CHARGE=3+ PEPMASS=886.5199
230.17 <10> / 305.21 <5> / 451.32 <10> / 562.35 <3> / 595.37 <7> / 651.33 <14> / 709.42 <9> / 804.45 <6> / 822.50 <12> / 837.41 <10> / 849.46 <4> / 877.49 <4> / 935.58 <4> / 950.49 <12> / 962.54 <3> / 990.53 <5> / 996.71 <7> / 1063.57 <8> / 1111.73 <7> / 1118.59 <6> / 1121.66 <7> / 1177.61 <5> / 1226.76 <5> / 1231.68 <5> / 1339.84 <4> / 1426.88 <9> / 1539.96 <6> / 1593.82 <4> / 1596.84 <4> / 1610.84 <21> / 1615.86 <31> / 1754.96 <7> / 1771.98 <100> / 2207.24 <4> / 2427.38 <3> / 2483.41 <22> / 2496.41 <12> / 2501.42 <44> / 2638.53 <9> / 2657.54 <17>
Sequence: EK[TMTpro]NQWQLSLDDLK[TMTpro]K[TMTpro]
Match probability: 98%
Mods: a TMTpro tag on K2, a TMTpro tag on K13 and a TMTpro tag on K14 | Theoretical neutral mass: 2656.5370 Da | Precursor mass error: +0.3 ppm | Protein: 2',3'-cyclic-nucleotide 3'-phosphodiesterase (Cnp, P13233) | Protein's organism: Rattus norvegicus | Precursor neutral mass: 2656.538 Da
Assigned peaks: 305.21 -> cleaved tag | 451.32 -> y_1 | 562.35 -> b_2 | 804.45 -> b_4 | 962.54 -> a_5 | 990.53 -> b_5 | 996.71 -> y_3 | 1111.73 -> y_4 | 1118.59 -> b_6 | 1226.76 -> y_5 | 1231.68 -> b_7 | 1339.84 -> y_6 | 1426.88 -> y_7 | 1539.96 -> y_8 | 2207.24 -> b_13 | 2657.54 -> parent

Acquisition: This one is from Rattus norvegicus. Experimental condition: material: hippocampus; time: young adult (8 weeks old at start); tmt mix: ethanol gavage and water gavage rats; fraction: 8. The enzyme used for digestion was trypsin. Acquisition instrument: Q Exactive HF.